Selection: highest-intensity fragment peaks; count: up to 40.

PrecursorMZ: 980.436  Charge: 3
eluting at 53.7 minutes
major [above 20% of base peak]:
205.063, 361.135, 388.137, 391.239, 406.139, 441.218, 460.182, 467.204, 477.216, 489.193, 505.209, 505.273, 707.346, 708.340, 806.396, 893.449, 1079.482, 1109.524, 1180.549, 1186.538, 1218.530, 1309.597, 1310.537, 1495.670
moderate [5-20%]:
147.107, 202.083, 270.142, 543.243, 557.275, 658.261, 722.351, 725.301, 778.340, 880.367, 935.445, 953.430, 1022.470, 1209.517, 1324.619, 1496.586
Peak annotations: 391.239 -> y3 | 505.273 -> y4 | 707.346 -> y6 | 806.396 -> y7 | 893.449 -> y8 | 1022.470 -> y9 | 1079.482 -> y10 | 1180.549 -> y11 | 1309.597 -> y12 | 1495.670 -> y13 | 1324.619 -> y24^2 | 205.063 -> b2 | 406.139 -> b4 | 505.209 -> b5 | 880.367 -> b16^2 | 1209.517 -> b23-NH3^2 | 477.216 -> a5 | 202.083 -> internal SN
Candidate peptides:
- M[Oxidation]GSNVAM[Oxidation]NSFSTGKWETGESVSDNPFK, probability 0.99
Modifications: oxidation on M1 and oxidation on M7 | Chemical formula: C124H187N33O46S2 | Monoisotopic mass: 2938.2749 Da | Share of listed intensity explained: 57% | Backbone bonds with an ion: 14 of 26 | Neutral mass: 2938.286 Da

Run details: Biological source: Cyprinus carpio. Recorded for this sample: material: skin mucus; treatment: non-exposed control; group: non-exposed control. The peptides result from digestion with trypsin. The data come from TripleTOF 5600.